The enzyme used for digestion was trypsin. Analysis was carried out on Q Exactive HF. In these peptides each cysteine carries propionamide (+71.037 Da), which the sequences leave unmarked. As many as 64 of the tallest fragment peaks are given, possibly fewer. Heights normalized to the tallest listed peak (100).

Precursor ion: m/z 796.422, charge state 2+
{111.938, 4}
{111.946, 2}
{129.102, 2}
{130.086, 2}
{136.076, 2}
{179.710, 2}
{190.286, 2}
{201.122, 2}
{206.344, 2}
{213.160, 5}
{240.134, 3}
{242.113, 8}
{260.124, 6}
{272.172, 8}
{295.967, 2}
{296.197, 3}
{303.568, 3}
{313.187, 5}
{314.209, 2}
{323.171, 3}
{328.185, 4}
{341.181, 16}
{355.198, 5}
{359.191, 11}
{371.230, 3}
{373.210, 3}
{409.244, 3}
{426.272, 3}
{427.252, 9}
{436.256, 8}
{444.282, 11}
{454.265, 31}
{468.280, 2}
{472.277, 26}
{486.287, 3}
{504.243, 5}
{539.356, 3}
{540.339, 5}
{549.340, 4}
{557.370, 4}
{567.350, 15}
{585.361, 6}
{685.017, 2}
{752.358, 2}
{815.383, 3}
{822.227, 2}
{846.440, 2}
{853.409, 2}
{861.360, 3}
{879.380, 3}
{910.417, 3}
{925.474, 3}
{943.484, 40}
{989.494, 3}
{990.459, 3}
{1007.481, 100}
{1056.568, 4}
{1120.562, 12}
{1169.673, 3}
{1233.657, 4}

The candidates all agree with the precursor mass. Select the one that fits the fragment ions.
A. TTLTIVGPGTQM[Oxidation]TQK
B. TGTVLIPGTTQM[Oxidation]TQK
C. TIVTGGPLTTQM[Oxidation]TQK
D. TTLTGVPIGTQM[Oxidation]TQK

B; TGTVLIPGTTQM[Oxidation]TQK. Matching b and y ions: 1 for A, 11 for B, 5 for C and 1 for D.

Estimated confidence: 0.99
Peaks accounted for: 752.358 = y6 | 853.409 = y7 | 910.417 = y8 | 1007.481 = y9 | 504.243 = y9++ | 1120.562 = y10 | 1233.657 = y11 | 260.124 = b3 | 359.191 = b4 | 472.277 = b5 | 585.361 = b6 | 129.102 = y1-H2O | 130.086 = y1-NH3 | 943.484 = y9-CH4SO | 990.459 = y9-NH3 | 1056.568 = y10-CH4SO | 242.113 = b3-H2O | 341.181 = b4-H2O | 454.265 = b5-H2O | 567.350 = b6-H2O | 444.282 = a5 | 201.122 = int(TV) | 213.160 = int(VL) | 296.197 = int(TVL-H2O) | 314.209 = int(TVL) | 371.230 = int(GTVL)